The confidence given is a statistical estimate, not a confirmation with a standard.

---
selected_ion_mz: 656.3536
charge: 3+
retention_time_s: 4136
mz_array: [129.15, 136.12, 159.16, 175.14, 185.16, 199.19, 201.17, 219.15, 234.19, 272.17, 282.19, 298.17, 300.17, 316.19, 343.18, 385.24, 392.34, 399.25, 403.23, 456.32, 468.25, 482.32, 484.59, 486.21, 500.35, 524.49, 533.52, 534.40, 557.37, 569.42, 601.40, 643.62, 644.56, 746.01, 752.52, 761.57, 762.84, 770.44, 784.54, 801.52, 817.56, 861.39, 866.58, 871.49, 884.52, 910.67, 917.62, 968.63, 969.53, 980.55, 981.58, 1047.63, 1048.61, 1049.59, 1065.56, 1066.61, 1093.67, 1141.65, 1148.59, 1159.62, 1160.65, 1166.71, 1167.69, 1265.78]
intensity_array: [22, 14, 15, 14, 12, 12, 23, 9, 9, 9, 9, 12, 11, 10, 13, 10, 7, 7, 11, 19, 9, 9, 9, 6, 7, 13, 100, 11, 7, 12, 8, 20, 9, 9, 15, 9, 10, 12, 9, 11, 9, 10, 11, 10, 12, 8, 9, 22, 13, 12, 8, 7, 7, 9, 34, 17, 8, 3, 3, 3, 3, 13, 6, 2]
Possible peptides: {"DSISPTTVTPPSQSLLAPR": 0.99}
Chemical formula: C85H143N23O30
Precursor mass error: +0.9 ppm
Intensity explained: 54%
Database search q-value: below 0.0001
From protein: Methylcytosine dioxygenase TET2 (Tet2, Q4JK59)
Location: 373-391
Taxon: Mus musculus
Peak identities: 175.14 y1; 272.17 y2; 298.17 b3-H2O; 316.19 b3; 343.18 y3; 385.24 b4-H2O; 403.23 b4; 456.32 y4; 482.32 b5-H2O; 524.49 y10-H2O^2+; 533.52 y10^2+; 569.42 y5; 601.40 b6; 784.54 y7; 801.52 b8; 817.56 y16-H2O^2+; 871.49 y8; 884.52 b9-H2O; 917.62 y18-H2O^2+; 968.63 y9; 969.53 y9 iso1; 1047.63 y10-H2O; 1065.56 y10; 1066.61 y10 iso1; 1148.59 y11-H2O; 1166.71 y11; 1167.69 y11 iso1; 1265.78 y12

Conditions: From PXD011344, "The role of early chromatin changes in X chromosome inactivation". Taxon: Mus musculus. Proteins were digested with trypsin. Fragmentation by HCD; spectra measured on Orbitrap Fusion. The fragment scans are low resolution (about ±0.5 m/z).